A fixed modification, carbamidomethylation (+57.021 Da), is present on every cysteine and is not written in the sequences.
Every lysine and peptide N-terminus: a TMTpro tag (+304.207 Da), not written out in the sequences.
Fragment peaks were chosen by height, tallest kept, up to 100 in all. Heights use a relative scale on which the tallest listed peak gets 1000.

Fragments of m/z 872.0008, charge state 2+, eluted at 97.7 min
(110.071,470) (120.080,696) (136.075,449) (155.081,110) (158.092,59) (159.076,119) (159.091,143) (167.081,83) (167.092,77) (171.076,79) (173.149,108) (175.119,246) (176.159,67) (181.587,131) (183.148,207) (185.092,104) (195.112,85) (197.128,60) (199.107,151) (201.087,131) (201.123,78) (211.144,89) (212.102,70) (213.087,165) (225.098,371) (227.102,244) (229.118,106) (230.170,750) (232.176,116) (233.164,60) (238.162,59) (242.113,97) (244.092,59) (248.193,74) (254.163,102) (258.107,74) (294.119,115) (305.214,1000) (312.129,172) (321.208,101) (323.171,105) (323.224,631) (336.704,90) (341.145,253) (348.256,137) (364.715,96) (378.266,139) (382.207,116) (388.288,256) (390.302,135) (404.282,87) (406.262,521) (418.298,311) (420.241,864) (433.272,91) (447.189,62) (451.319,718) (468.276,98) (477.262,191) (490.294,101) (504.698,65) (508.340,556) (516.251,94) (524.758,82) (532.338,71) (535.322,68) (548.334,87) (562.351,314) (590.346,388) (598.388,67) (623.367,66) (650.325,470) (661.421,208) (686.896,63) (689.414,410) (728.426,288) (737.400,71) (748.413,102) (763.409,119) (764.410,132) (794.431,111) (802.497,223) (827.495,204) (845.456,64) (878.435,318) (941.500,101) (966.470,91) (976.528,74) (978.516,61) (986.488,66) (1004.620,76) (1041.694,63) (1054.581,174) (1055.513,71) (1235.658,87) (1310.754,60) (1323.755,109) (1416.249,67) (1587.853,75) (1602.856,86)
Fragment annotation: 451.319 [y1] | 508.340 [y2] | 623.367 [y3] | 794.431 [y5] | 941.500 [y6] | 1054.581 [y7] | 1323.755 [y10] | 420.241 [b1] | 477.262 [b2] | 590.346 [b3] | 689.414 [b4] | 802.497 [b5] | 1235.658 [b9] | 562.351 [a3] | 661.421 [a4] | 120.080 [imm(F)] | 305.214 [cleaved tag]
Candidate peptides:
1) N(+0.98)GLVLFGNDGK (0.99)
PTMs: deamidation on N1 | Elemental formula: C66[13C]14H129N15[15N]4O23 | Monoisotopic mass: 1741.9860 Da | Explained intensity: 34% | Backbone bonds with an ion: 9 of 10 | Protein match: Mitochondrial 10-formyltetrahydrofolate dehydrogenase (Aldh1l2, Q8K009) | Organism: Mus musculus | Neutral mass: 1741.987 Da | Residues whose order the peaks leave open: G7-N8

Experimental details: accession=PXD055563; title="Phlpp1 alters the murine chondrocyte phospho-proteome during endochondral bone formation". The sample is from Mus musculus. Conditions of this sample: material: chondrocytes; extract: total protein (unenriched); fraction: 09. enzyme=trypsin. Mass spectrometer used: Orbitrap Fusion Lumos.